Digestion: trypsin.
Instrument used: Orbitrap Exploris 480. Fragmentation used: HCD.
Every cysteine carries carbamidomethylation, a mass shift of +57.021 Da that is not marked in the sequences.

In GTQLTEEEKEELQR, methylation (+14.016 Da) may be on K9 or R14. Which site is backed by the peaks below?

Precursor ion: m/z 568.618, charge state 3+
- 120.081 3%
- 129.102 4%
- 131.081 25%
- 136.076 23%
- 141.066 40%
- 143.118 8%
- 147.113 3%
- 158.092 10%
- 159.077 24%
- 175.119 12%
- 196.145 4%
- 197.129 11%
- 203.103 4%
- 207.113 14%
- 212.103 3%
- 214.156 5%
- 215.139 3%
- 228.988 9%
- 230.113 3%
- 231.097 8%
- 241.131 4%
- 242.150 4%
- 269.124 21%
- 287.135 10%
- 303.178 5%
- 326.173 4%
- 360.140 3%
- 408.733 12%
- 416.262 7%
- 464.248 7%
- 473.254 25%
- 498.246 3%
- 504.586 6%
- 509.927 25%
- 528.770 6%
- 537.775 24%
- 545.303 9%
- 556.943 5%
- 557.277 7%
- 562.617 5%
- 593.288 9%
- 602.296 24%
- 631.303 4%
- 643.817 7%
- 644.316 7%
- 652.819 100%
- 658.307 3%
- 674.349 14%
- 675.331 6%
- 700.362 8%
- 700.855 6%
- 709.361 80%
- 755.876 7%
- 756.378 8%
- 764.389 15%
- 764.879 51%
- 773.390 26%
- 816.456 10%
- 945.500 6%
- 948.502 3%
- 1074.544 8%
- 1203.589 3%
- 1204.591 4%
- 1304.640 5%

GTQLTEEEK[+14.0157]EELQR, modified at K9. The ions y1 at 175.119, y4 at 545.303 and y5 at 674.349 fit K9 and not R14.

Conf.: 90%
Fragment ions:
* 652.819 = y10^2
* 709.361 = y11^2
* 764.879 = y12-NH3^2
* 141.066 = b2-H2O
* 773.390 = y12^2
* 473.254 = y7^2
* 131.081 = a2
* 602.296 = y9^2
* 537.775 = y8^2
* 159.077 = b2
* 269.124 = b3-H2O
* 764.389 = y12-H2O^2
* 674.349 = y5
* 408.733 = y6^2
* 175.119 = y1
* 197.129 = LT-H2O internal
* 158.092 = y1-NH3
* 287.135 = b3
* 816.456 = y6
* 593.288 = y9-H2O^2
* 545.303 = y4
* 700.362 = y11-H2O^2
* 231.097 = TE internal
* 1074.544 = y8
* 416.262 = y3
* 644.316 = y10-H2O^2 iso1
* 643.817 = y10-H2O^2
* 464.248 = y7-H2O^2
* 700.855 = y11-NH3^2
* 528.770 = y8-H2O^2
* 945.500 = y7
* 1304.640 = y10
* 562.617 = prec-H2O^3
* 214.156 = QL-CO internal
* 303.178 = y2
* 203.103 = TE-CO internal
* 242.150 = QL internal
* 1204.591 = y9 iso1
* 230.113 = TQ internal
* 212.103 = TQ-H2O internal
* 1203.589 = y9
* 360.140 = TEE internal
* 215.139 = LT internal